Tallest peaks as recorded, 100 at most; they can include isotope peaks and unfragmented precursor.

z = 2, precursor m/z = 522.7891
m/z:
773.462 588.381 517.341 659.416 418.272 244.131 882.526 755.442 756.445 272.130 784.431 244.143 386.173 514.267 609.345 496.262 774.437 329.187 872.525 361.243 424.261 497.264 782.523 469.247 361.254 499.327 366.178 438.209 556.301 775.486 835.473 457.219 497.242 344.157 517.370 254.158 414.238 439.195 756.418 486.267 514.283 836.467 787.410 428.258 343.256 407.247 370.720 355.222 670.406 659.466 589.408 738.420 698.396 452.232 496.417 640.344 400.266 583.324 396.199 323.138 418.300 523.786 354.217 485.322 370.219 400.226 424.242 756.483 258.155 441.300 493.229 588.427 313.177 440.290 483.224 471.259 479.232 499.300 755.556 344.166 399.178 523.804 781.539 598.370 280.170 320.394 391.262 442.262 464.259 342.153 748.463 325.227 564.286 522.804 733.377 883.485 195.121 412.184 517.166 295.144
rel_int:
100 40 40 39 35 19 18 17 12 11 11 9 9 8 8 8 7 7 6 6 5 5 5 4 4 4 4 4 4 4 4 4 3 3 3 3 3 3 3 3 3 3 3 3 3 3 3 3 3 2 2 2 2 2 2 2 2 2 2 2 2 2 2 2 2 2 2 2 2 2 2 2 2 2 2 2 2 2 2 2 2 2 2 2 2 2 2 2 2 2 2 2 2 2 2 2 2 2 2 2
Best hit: [Carbamidomethyl]-DVNAAVGTIK
P(correct): 75%
Next best: D[Carbamidomethyl]VNAAVGTIK (prob. 15%)
The fragments leave the site open.
Annotation for the first candidate: a2 (244.13), b2 (272.13), int(AVGT) (329.19), y3 (361.24), b3 (386.17), y4-H2O (400.27), y4 (418.27), y9-NH3 2+ (428.26), b4-H2O (439.20), y5-H2O (499.33), precursor-NH3 2+ (514.28), y5 (517.34), y6 (588.38), y7 (659.42), y8-H2O (755.44), y8-NH3 (756.42), y8-H2O iso1 (756.45), y8 (773.46), y9 (872.53)

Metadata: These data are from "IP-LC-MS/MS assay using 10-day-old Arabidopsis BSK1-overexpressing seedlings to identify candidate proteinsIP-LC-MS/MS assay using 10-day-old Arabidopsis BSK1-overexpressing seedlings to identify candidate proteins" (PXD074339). Organism: Arabidopsis thaliana. The sample: material: seedlings; time: 10 days; extract: anti-GFP immunoprecipitation. The enzyme used for digestion was trypsin. The spectra come from timsTOF Pro, and fragmentation was by CID.